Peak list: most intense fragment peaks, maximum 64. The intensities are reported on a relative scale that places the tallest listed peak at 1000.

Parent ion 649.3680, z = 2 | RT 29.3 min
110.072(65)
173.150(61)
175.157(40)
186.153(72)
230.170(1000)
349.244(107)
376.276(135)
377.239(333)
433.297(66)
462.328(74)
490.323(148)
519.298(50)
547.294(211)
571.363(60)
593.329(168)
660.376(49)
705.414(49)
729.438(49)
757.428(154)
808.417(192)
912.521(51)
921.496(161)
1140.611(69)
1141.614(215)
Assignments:
cleaved tag: 230.170
a1: 349.244
y1: 376.276
b1: 377.239
y2: 433.297
a2: 462.328
b2: 490.323
y3: 593.329
b4: 705.414
y5: 808.417
y6: 921.496
Putative IDs:
1. (+229.16)-FLSQC(+57.02)GK(+229.16) (0.99)
Modifications: a TMT 6/10/11-plex tag on the N-terminus, carbamidomethylation on C5 and a TMT 6/10/11-plex tag on K7; Calculated mass: 1296.7266 Da; Error: -4.0 ppm; Share of listed intensity explained: 68%; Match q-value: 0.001; Source protein: Alcohol dehydrogenase 8a (adh8a, Q6P0S5); Protein positions: 94-100; Precursor neutral mass: 1296.721 Da; Cleavage: one end was not made by the enzyme

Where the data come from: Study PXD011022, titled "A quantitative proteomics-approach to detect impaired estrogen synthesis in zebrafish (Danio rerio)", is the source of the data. The biological material was derived from Danio rerio. Recorded for this sample: material: liver; time: 21 days exposure. Protein digestion was performed with trypsin. Note that the instrument was Q Exactive.